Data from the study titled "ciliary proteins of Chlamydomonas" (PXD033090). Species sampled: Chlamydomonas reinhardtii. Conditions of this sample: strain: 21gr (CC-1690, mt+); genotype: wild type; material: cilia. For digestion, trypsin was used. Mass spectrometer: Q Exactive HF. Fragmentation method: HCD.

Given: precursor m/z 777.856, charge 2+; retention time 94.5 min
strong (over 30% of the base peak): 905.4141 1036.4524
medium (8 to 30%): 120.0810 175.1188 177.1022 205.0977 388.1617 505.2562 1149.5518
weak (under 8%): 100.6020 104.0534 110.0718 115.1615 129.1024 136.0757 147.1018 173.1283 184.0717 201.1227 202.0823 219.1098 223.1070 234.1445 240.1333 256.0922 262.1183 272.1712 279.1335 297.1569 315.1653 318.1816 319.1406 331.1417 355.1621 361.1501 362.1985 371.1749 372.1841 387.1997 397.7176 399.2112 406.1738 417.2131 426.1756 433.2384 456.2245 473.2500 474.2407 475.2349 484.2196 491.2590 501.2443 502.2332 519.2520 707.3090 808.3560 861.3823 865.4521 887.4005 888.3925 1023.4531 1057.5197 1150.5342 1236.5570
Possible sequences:
1. GFNSLMPTSDQAMR (confidence 0.99)
PTMs: none
Chemical formula: C64H103N19O22S2
Calculated mass: 1553.6966 Da
Matched intensity: 70%
Cleavages seen: 9 of 13
Assigned peaks: 175.1188 -> y1 | 505.2562 -> y4 | 707.3090 -> y6 | 808.3560 -> y7 | 905.4141 -> y8 | 1036.4524 -> y9 | 1149.5518 -> y10 | 1236.5570 -> y11 | 205.0977 -> b2 | 319.1406 -> b3 | 406.1738 -> b4 | 519.2520 -> b5 | 887.4005 -> y8-H2O | 888.3925 -> y8-NH3 | 388.1617 -> b4-H2O | 501.2443 -> b5-H2O | 502.2332 -> b5-NH3 | 177.1022 -> a2 | 491.2590 -> a5 | 173.1283 -> int. SL-CO | 184.0717 -> int. NS-H2O | 201.1227 -> int. SL | 202.0823 -> int. NS | 262.1183 -> int. FN | 297.1569 -> int. NSL-H2O | 315.1653 -> int. NSL | 331.1417 -> int. QAM | 104.0534 -> imm M | 120.0810 -> imm F